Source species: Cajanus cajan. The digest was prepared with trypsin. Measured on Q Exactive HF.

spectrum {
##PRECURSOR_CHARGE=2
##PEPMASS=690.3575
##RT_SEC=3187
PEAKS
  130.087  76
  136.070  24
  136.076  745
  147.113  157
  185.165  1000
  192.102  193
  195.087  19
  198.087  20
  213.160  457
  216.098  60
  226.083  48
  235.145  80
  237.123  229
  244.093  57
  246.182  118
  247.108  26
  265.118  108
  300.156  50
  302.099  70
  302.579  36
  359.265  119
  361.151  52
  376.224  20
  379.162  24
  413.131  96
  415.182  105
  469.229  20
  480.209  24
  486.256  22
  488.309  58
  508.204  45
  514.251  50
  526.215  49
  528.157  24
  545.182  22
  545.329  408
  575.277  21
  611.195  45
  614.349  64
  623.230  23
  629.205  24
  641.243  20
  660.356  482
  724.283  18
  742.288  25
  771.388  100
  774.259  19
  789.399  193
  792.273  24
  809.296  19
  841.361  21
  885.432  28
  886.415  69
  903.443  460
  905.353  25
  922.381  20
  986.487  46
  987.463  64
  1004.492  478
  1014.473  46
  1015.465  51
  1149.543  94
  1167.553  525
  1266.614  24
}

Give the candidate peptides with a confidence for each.
- LVYTNEN(deam)GELVK | very high, 99%

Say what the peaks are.
185.165 a2 | 136.076 Y immonium | 1167.553 y10 | 660.356 y6 | 1004.492 y9 | 903.443 y8 | 213.160 b2 | 545.329 y5 | 237.123 internal YT-CO | 789.399 y7 | 147.113 y1 | 359.265 y3 | 246.182 y2 | 265.118 internal YT | 415.182 internal N(deam)GEL | 771.388 y7-H2O | 1149.543 y10-H2O | 130.087 y1-NH3 | 302.099 internal EN(deam)G | 886.415 y8-NH3 | 987.463 y9-NH3 | 216.098 internal TN | 488.309 y4 | 244.093 internal NE | 361.151 internal YTN-H2O | 300.156 internal GEL | 226.083 internal NE-H2O | 986.487 y9-H2O | 508.204 internal YTNE | 885.432 y8-H2O | 247.108 internal YT-H2O | 379.162 internal YTN | 1266.614 y11 | 575.277 y10-H2O^2+ | 376.224 b3 | 198.087 internal TN-H2O